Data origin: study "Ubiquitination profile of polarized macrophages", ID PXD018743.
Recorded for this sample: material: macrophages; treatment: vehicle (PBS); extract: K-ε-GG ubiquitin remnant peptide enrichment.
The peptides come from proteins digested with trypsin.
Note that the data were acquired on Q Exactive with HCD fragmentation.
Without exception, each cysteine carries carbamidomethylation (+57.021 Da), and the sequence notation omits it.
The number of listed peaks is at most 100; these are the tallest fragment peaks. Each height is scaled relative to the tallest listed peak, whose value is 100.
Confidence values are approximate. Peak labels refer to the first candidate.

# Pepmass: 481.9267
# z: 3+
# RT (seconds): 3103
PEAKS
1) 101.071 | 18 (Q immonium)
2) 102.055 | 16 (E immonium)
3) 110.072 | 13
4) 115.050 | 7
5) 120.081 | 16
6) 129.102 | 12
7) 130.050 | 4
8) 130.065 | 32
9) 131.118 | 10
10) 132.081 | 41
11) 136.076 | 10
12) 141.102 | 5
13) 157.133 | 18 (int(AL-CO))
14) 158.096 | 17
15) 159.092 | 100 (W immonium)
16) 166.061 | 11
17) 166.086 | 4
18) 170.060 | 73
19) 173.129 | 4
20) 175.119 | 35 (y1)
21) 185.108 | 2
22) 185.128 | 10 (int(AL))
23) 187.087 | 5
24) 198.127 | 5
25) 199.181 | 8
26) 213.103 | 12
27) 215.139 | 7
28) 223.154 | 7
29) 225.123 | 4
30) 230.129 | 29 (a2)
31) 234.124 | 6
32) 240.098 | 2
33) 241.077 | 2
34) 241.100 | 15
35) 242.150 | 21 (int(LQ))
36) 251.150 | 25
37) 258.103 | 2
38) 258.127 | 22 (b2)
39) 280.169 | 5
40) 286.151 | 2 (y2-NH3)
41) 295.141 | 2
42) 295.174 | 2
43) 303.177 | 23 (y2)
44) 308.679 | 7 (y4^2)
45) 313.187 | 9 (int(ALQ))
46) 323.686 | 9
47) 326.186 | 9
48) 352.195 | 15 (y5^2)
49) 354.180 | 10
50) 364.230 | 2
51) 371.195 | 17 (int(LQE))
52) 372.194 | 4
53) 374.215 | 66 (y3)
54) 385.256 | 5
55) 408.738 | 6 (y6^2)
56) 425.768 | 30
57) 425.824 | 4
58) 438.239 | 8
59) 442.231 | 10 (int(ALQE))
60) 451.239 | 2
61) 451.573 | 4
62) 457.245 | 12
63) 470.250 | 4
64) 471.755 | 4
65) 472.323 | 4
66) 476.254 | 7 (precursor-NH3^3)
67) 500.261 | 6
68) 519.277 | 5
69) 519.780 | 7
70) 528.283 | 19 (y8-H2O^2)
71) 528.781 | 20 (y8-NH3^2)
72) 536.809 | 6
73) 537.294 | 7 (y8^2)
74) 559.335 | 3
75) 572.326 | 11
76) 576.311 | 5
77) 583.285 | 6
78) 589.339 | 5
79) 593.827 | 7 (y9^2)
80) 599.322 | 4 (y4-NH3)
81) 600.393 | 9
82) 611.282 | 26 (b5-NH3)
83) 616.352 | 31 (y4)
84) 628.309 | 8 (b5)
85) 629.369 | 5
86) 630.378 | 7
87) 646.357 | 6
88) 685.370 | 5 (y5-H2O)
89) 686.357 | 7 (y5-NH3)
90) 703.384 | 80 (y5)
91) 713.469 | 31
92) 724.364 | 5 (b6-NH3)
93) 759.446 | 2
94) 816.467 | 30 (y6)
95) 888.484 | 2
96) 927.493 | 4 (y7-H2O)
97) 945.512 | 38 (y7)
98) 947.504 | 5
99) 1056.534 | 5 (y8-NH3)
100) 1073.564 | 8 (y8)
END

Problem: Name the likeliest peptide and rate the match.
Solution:
- WALQELSK[GG]AQR (0.99)

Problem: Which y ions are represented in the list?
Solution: y1, y2, y3, y4, y5, y6, y7, y8 and y9.

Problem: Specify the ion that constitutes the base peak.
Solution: The identity of the m/z 159.092 peak is W immonium: the immonium ion of tryptophan.

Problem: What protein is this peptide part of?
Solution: HAUS augmin-like complex subunit 4 (Haus4, Q8BFT2), residues 353 to 363.